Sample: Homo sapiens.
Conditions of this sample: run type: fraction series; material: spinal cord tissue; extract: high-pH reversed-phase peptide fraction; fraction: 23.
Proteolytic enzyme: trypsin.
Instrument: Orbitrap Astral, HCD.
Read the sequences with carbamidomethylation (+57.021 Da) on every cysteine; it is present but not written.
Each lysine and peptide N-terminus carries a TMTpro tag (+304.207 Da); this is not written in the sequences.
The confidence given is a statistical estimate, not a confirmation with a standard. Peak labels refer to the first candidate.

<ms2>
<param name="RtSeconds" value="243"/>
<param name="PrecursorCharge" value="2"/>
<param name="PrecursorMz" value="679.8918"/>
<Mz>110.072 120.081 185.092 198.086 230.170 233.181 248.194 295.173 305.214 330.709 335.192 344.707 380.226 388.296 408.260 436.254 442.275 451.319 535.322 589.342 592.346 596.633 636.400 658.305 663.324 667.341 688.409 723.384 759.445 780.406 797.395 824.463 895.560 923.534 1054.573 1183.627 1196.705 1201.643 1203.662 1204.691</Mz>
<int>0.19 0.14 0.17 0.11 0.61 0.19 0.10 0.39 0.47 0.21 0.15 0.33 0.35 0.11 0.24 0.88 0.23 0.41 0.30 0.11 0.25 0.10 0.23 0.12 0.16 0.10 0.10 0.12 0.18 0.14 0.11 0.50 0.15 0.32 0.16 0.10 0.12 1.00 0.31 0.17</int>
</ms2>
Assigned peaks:
451.32 → y1 +K
636.40 → y3 +GQ
824.46 → y5 +GM
923.53 → y6 +V
436.25 → b1 +M
535.32 → b2 +V
592.35 → b3 +G
723.38 → b4 +M
780.41 → b5 +G
408.26 → a1
305.21 → intact tag
Best candidate: MVGMGQK 0.99
Modified residues: only the fixed ones
Formula: C46[13C]14H105N11[15N]4O15S2
Calculated mass: 1357.7707 Da
Error: -1.2 ppm
Bonds covered: 6 of 6
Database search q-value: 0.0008
Order taken from the database: none